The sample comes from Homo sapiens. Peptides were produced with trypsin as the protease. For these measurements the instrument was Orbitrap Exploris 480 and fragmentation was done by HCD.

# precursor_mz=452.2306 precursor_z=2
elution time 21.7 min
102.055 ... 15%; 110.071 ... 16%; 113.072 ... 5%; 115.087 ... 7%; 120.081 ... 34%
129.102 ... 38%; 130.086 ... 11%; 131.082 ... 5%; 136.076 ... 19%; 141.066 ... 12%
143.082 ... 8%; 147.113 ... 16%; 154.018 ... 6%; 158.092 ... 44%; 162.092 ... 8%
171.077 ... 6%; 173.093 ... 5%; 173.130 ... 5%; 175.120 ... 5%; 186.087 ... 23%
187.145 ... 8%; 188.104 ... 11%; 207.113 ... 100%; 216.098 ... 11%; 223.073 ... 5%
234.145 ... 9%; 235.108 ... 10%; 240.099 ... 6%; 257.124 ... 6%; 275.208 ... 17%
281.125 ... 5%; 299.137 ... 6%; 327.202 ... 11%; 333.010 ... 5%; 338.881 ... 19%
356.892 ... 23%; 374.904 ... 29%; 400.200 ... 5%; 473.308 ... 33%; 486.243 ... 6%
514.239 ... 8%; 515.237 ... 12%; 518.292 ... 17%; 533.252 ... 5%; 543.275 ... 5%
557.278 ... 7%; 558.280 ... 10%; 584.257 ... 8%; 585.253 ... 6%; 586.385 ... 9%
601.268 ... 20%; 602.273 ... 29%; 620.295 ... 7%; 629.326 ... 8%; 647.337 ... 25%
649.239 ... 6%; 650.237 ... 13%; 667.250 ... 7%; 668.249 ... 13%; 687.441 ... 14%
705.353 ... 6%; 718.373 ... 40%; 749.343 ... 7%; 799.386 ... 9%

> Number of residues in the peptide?
Number of residues: 9.

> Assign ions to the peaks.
{"y1": 147.113, "y2": 234.145, "y5": 518.292, "y6": 647.337, "y7": 718.373, "b2": 186.087, "b3": 257.124, "y1-18": 129.102, "y1-17": 130.086, "y6-18": 629.326, "b3-17": 240.099, "a2": 158.092, "imm(E)": 102.055}

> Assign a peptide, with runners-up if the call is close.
{"NAAEGNLSK": "secure"}

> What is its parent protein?
Pentatricopeptide repeat-containing protein 2, mitochondrial (PTCD2, Q8WV60), residues 295 to 303.

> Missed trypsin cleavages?
Missed sites: 0.

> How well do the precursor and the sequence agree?
Compared with the calculated m/z (452.2302), the error amounts to +1.0 ppm.